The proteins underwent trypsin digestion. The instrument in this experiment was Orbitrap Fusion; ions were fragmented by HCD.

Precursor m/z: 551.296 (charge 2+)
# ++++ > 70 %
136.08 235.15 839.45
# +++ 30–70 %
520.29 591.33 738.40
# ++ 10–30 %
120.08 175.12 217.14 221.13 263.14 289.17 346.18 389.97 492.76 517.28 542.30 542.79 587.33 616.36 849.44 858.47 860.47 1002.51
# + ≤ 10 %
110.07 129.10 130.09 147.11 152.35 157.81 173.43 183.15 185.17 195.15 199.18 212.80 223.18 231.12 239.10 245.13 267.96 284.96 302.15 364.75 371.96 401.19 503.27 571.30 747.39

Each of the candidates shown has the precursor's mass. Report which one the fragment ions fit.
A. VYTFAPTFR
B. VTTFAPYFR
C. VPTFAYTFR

Option A: VYTFAPTFR.

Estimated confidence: near certain
Matched peaks: [(120.08, "imm. F"), (136.08, "imm. Y"), (175.12, "y1"), (235.15, "a2"), (245.13, "b2-H2O"), (263.14, "b2"), (346.18, "b3-H2O"), (492.76, "y8-H2O^2"), (503.27, "y4-NH3"), (520.29, "y4"), (591.33, "y5"), (738.40, "y6"), (839.45, "y7"), (1002.51, "y8")]